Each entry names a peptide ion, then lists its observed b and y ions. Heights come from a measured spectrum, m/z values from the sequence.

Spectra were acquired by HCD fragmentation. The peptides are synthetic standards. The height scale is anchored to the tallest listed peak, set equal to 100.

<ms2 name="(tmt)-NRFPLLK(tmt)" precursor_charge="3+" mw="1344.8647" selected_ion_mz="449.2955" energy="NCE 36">
<x>245.18 250.66 324.19 344.21 350.25 372.72 376.28 429.26 485.81 489.36 500.31 501.84 602.44 647.38 699.50 744.44 846.57 857.52 970.60</x>
<int>2.0 82.0 10.0 11.0 6.0 8.0 78.0 15.0 9.0 100.0 7.0 3.0 29.0 2.0 50.0 1.0 9.0 6.0 4.0</int>
<label>"y2^2" "b2^2" "b3^2" "b1" "y4^2" "b4^2" "y1" "b5^2" "b6^2" "y2" "b2" "y6^2" "y3" "b3" "y4" "b4" "y5" "b5" "b6"</label>
</ms2>

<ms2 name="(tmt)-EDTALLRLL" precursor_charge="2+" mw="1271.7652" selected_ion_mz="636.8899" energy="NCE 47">
<x>132.10 245.19 359.21 401.29 474.24 514.37 514.80 575.29 627.46 646.32 698.49 759.41 799.54 872.49 914.57</x>
<int>2.0 6.0 16.0 9.0 40.0 6.0 7.0 42.0 4.0 100.0 6.0 55.0 28.0 12.0 9.0</int>
<label>"y1" "y2" "b1" "y3" "b2" "y4" "b7^2" "b3" "y5" "b4" "y6" "b5" "y7" "b6" "y8"</label>
</ms2>

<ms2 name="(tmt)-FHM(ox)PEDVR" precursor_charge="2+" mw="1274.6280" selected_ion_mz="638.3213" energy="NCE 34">
<x>175.12 274.19 377.24 389.21 501.73 514.30 615.31 661.33 899.40 1002.46</x>
<int>7.0 100.0 8.0 3.0 3.0 8.0 4.0 4.0 1.0 13.0</int>
<label>"y1" "y2" "b1" "y3" "b6^2" "b2" "y5" "b3" "y7" "b6"</label>
</ms2>

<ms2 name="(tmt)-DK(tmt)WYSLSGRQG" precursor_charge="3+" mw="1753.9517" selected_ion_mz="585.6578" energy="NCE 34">
<x>204.10 345.20 351.73 360.20 417.22 444.77 504.25 526.30 569.82 617.34 626.36 669.88 698.39 704.37 705.89 776.44 867.43 1053.51</x>
<int>17.0 78.0 46.0 4.0 13.0 58.0 29.0 80.0 100.0 32.0 54.0 41.0 35.0 61.0 66.0 9.0 29.0 18.0</int>
<label>"y2" "b1" "b2^2" "y3" "y4" "b3^2" "y5" "b4^2" "b5^2" "y6" "b6^2" "b7^2" "b8^2" "y7" "y10^2" "b9^2" "y8" "y9"</label>
</ms2>

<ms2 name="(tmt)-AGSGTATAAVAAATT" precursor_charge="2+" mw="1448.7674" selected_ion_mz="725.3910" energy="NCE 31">
<x>120.07 221.11 301.21 445.26 603.33 674.37 675.37 775.41 776.41 846.45 847.45 917.49 1016.56 1087.59 1158.63 1229.67</x>
<int>4.9 12.2 4.9 2.4 4.9 19.5 7.3 17.1 4.9 31.7 4.9 100.0 34.2 29.3 22.0 9.8</int>
<label>"y1" "y2" "b1" "b3" "b5" "b6" "y8" "b7" "y9" "b8" "y10" "b9" "b10" "b11" "b12" "b13"</label>
</ms2>

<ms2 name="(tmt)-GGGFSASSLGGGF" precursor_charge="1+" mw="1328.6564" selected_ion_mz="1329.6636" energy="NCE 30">
<x>344.21 401.23 548.30 635.34 706.37 793.40 880.44 993.52 1050.54 1107.56</x>
<int>17.0 20.0 52.0 61.0 75.0 92.0 100.0 85.0 46.0 44.0</int>
<label>"b2" "b3" "b4" "b5" "b6" "b7" "b8" "b9" "b10" "b11"</label>
</ms2>

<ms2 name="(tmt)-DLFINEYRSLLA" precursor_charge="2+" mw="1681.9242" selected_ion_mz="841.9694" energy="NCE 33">
<x>203.14 345.20 458.28 559.36 605.35 640.85 684.36 718.43 722.42 740.90 797.45 832.48 851.46 961.52 965.51 1078.59 1124.58 1225.66 1338.74</x>
<int>11.5 100.0 42.3 3.8 50.0 30.8 15.4 26.9 46.1 26.9 30.8 19.2 3.8 30.8 15.4 11.5 3.8 15.4 23.1</int>
<label>"y2" "b1" "b2" "y5" "b3" "b8^2" "b9^2" "b4" "y6" "b10^2" "b11^2" "b5" "y7" "b6" "y8" "y9" "b7" "y10" "y11"</label>
</ms2>

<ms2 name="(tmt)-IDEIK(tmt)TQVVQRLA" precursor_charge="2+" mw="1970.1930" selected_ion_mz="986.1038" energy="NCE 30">
<x>343.25 458.28 487.30 586.37 587.32 692.95 700.41 757.47 806.99 813.49 814.98 885.04 914.54 941.58 1057.67 1271.80 1384.88 1385.84 1513.93 1628.95</x>
<int>22.0 41.0 6.0 7.0 17.0 16.0 10.0 100.0 13.0 12.0 25.0 56.0 14.0 45.0 9.0 11.0 11.0 10.0 17.0 12.0</int>
<label>"b1" "b2" "y4" "y5" "b3" "y10^2" "b4" "y11^2" "b10^2" "y7" "y12^2" "b11^2" "y8" "b12^2" "b5" "y9" "y10" "b8" "y11" "y12"</label>
</ms2>

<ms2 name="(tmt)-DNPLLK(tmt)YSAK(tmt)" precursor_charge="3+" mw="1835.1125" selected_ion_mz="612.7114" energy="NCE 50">
<x>345.20 376.28 447.31 459.24 527.84 534.34 556.29 570.36 584.38 669.38 689.45 697.41 782.46 1054.67</x>
<int>100.0 39.0 16.0 68.0 2.0 23.0 32.0 3.0 1.0 30.0 1.0 18.0 13.0 1.0</int>
<label>"b1" "y1" "y2" "b2" "y5^2" "y3" "b3" "b6^2" "y6^2" "b4" "y8^2" "y4" "b5" "y5"</label>
</ms2>

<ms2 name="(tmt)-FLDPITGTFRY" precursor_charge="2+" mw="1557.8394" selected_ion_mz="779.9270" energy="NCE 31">
<x>377.24 490.32 605.35 643.32 689.39 702.40 744.37 815.49 916.53 954.50 973.56 1069.53 1074.60 1182.62 1221.67</x>
<int>11.0 7.0 100.0 2.0 9.0 2.0 2.0 7.0 3.0 98.0 2.0 6.0 3.0 6.0 1.0</int>
<label>"b1" "b2" "b3" "y5" "b10^2" "b4" "y6" "b5" "b6" "y8" "b7" "y9" "b8" "y10" "b9"</label>
</ms2>

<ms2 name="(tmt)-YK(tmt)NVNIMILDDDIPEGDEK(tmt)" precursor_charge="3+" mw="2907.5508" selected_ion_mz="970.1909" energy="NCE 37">
<x>375.75 376.28 393.23 432.77 452.23 482.31 505.32 539.33 595.87 620.35 661.39 677.37 717.93 750.49 806.41 831.99 864.53 903.46 947.01 963.60 1016.55 1077.65 1131.57 1190.73 1321.77</x>
<int>2.0 17.0 3.0 12.0 1.0 14.0 22.0 100.0 41.0 3.0 23.0 15.0 4.0 3.0 8.0 1.0 9.0 30.0 1.0 4.0 3.0 17.0 1.0 5.0 4.0</int>
<label>"b2^2" "y1" "b1" "b3^2" "y6^2" "b4^2" "y2" "b5^2" "b6^2" "y3" "b7^2" "y4" "b8^2" "b2" "y5" "b10^2" "b3" "y6" "b12^2" "b4" "y7" "b5" "y8" "b6" "b7"</label>
</ms2>

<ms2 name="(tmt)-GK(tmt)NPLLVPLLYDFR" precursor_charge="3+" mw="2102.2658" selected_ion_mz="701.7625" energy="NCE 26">
<x>175.12 322.19 379.75 462.25 484.82 511.79 541.36 590.89 600.28 673.40 695.96 713.36 752.51 758.49 826.45 834.04 891.55 923.50 965.08 1022.57 1081.71 1135.65 1180.78 1345.79</x>
<int>3.0 75.0 7.0 10.0 27.0 2.0 47.0 100.0 2.0 2.0 8.0 3.0 8.0 2.0 2.0 3.0 100.0 42.0 1.0 11.0 3.0 12.0 9.0 3.0</int>
<label>"y1" "y2" "b3^2" "y7^2" "b5^2" "y8^2" "b6^2" "b7^2" "y4" "y11^2" "b9^2" "y5" "b10^2" "b3" "y6" "b11^2" "b12^2" "y7" "b13^2" "y8" "b6" "y9" "b7" "y11"</label>
</ms2>